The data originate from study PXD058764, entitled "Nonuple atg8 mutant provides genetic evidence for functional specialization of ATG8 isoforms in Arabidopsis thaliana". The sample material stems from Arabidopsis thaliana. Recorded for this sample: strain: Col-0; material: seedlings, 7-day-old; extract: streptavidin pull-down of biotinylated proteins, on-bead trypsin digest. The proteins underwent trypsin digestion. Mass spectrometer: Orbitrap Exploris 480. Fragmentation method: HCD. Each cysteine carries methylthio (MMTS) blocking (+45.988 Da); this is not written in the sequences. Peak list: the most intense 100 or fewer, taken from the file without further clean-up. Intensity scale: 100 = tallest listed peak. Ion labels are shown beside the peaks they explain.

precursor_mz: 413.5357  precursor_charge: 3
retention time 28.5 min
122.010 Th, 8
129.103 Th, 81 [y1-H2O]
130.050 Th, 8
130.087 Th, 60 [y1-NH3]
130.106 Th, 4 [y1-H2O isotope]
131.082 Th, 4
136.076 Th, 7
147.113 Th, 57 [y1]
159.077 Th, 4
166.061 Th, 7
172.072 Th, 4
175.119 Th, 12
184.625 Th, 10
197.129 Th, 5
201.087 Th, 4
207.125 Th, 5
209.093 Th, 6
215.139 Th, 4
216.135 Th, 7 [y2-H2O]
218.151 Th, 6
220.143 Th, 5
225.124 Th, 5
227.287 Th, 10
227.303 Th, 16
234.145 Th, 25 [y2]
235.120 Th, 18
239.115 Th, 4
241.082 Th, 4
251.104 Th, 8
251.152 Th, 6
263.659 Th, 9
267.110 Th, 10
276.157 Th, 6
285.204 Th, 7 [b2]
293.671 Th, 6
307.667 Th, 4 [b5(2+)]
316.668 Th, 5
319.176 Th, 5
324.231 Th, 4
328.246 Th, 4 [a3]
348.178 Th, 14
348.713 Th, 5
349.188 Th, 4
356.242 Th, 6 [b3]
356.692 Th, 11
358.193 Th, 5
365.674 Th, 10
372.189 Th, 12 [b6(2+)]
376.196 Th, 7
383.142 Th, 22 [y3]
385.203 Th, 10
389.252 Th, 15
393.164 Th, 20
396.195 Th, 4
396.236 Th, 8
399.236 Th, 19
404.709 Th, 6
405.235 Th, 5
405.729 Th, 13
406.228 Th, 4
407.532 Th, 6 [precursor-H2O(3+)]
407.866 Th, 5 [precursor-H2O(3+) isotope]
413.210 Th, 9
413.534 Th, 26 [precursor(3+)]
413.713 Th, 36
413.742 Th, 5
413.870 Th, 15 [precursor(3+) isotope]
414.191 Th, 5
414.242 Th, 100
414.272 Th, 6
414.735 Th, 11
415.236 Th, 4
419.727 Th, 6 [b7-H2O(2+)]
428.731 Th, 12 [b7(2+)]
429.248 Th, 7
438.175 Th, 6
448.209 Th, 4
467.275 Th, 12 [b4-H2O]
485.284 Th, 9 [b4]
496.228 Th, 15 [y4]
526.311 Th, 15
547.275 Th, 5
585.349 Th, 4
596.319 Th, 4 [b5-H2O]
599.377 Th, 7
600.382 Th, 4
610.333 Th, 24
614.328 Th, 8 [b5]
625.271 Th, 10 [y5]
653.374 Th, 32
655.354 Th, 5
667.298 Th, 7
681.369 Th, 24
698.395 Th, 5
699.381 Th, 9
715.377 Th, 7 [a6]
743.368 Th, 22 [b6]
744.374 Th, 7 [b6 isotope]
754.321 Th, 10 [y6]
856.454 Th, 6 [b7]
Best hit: RKAEEELCSK, very strong
Elemental formula: C49H87N15O18S2; Mass error: +4.7 ppm; Share of listed intensity explained: 40%; Bonds covered: 8 of 9; Observed mass: 1237.585 Da